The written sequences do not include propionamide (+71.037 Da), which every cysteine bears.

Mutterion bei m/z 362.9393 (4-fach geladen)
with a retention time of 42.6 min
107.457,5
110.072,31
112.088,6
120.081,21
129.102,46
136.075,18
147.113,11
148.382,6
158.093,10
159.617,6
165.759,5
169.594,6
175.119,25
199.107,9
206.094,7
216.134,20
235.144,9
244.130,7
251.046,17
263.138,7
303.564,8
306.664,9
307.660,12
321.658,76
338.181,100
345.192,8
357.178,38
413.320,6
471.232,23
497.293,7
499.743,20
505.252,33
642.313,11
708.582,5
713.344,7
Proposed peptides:
1. RNYAHALDGLYR [0.99]
Calculated monoisotopic mass: 1447.7320 Da | Precursor error: -2.7 ppm | From protein: Mitochondrial dicarboxylate carrier (SLC25A10, A0AAA9TQD3) | Protein positions: 139-150
Annotation: 110.07 imm H | 112.09 imm R-NH3 | 136.08 imm Y | 158.09 y1-NH3 | 169.59 y2^2 | 175.12 y1 | 321.66 b5^2 | 338.18 y2 | 357.18 b6^2 | 471.23 b8^2 | 499.74 b9^2 | 505.25 b4 | 642.31 b5 | 713.34 b6

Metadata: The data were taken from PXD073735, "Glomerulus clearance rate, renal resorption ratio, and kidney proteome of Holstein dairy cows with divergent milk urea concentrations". Sample organism: Bos taurus. The sample: strain: German Holstein; material: kidney cortex and medulla; medium: total mixed ration, 15% crude protein. Proteins were proteolysed with trypsin. The instrument was Q Exactive HF.